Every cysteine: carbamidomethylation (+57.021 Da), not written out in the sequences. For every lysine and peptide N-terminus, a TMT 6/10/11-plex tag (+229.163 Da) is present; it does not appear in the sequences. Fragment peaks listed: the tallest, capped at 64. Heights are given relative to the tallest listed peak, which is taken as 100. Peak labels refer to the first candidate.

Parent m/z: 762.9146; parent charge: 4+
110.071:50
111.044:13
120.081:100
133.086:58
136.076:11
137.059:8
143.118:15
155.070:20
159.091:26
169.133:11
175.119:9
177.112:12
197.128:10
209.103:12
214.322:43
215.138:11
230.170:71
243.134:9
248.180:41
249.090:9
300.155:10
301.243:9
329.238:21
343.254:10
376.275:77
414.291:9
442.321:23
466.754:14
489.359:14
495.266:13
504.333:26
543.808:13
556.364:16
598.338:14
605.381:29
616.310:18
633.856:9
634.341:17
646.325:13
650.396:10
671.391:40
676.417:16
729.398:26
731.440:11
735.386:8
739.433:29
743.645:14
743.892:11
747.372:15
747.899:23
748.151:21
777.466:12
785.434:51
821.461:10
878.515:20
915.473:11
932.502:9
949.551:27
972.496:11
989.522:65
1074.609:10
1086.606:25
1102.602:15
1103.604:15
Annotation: 120.08: immonium F, 376.28: y1, 230.17: whole tag, 989.52: b7, 785.43: b5, 110.07: immonium H, 671.39: b4, 605.38: y3, 949.55: y7, 504.33: y2, 1086.61: y8, 442.32: b2, 329.24: b1, 878.52: y6, 676.42: y4, 556.36: b3, 1103.60: b8 13C, 1102.60: b8, 543.81: y8(2+), 777.47: y5, 209.10: int(HA), 915.47: b6-NH3, 972.50: b7-NH3, 215.14: int(IE-CO), 300.16: int(IEG), 1074.61: a8, 301.24: a1, 249.09: int(M[+15.9949]T), 243.13: int(IE), 932.50: b6
What it could be: {"VINDNFGIIEGLM[+15.9949]TTVHATTATQK": "confident"}
Theoretical neutral mass: 3047.6367 Da
Precursor mass error: -2.4 ppm
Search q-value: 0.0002
Residues the ladder does not order: I9-V16

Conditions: The proteins had been digested by trypsin.